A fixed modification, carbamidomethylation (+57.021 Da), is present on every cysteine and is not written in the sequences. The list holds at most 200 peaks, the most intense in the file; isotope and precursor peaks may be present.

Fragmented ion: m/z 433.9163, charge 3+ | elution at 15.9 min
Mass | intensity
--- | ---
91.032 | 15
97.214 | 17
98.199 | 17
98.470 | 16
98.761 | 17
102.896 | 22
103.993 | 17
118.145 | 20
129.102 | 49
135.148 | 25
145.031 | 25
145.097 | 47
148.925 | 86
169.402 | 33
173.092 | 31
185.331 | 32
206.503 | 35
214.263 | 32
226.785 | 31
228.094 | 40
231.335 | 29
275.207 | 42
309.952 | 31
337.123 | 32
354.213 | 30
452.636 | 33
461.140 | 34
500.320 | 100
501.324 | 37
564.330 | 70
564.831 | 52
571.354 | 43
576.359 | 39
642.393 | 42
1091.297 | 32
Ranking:
1. ATTQQKAAPQKK, probability 90%
Formula: C55H98N18O18
Theoretical neutral mass: 1298.7306 Da
Cleavages seen: 5 of 11
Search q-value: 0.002
Precursor neutral mass: 1298.727 Da
Residues whose order the peaks leave open: A1-T2, T3-K6, P9-Q10
Fragment assignments:
mz,ion
275.207,y2
500.320,y4
571.354,y5
642.393,y6
564.330,y10^2
173.092,b2
129.102,y1-H2O
145.097,a2
354.213,internal PQK
501.324,y4 iso1
564.831,y10^2 iso1

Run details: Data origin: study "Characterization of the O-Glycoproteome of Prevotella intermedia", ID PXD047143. The sample analysed here came from Prevotella intermedia ATCC 25611 = DSM 20706. Sample details: strain: ATCC 25611. Cleavage enzyme: trypsin. Run on Orbitrap Fusion Lumos.